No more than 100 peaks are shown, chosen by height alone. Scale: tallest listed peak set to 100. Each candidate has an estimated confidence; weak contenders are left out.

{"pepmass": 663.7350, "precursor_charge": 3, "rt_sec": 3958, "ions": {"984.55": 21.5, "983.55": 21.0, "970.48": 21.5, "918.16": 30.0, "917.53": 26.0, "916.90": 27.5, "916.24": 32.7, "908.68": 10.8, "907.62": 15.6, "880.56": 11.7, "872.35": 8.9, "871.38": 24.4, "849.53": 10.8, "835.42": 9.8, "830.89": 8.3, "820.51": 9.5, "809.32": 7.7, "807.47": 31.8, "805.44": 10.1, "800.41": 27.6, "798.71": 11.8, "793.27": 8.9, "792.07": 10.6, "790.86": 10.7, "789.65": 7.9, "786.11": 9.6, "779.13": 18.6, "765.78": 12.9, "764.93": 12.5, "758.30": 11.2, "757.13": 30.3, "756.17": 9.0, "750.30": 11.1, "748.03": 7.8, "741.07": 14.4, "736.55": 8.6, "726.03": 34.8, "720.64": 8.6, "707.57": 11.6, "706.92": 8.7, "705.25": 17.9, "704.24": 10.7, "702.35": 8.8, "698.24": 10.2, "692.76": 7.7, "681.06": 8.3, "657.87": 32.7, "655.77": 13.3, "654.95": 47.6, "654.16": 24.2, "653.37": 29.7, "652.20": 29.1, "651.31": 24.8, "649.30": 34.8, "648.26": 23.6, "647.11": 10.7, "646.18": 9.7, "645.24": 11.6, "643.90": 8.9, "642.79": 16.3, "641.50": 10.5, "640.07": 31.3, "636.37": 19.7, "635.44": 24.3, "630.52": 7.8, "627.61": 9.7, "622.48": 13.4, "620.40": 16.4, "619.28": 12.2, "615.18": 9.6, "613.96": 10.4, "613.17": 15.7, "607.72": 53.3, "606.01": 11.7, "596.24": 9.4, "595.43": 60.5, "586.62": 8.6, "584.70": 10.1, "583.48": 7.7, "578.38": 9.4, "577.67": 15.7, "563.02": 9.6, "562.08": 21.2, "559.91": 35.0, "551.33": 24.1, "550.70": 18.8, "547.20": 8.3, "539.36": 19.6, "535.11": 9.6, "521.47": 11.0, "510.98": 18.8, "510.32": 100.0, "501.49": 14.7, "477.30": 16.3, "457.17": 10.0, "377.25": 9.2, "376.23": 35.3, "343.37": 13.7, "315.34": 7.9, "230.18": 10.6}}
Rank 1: (tmt)-K(tmt)LGFDVAFNYK(tmt)
ID confidence: almost certain, 99%
Modified residues: a TMT 6/10/11-plex tag on the N-terminus, a TMT 6/10/11-plex tag on K1 and a TMT 6/10/11-plex tag on K11; Error: +6.4 ppm; Cleavages seen: 6 of 10; From protein: Prostaglandin reductase 1 (Ptgr1, Q91YR9); Position in protein: 184-194; Measured neutral mass: 1988.183 Da; Residues whose order the peaks leave open: K1-D5
Fragment ions:
376.23 → y1
377.25 → y1 13C
510.32 → b5(2+)
539.36 → y2
559.91 → b6(2+)
595.43 → b7(2+)
653.37 → y3
657.87 → precursor-H2O(3+)
692.76 → y10-H2O(2+)
726.03 → b9(2+)
800.41 → y4
807.47 → b10(2+)
871.38 → y5
872.35 → y5 13C
970.48 → y6

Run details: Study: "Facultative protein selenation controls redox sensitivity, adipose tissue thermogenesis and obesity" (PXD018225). The sample is from Mus musculus. Digestion: trypsin. Instrument used: LTQ Orbitrap Velos. Fragmentation used: CID. Fragment m/z values are accurate only to about 0.5.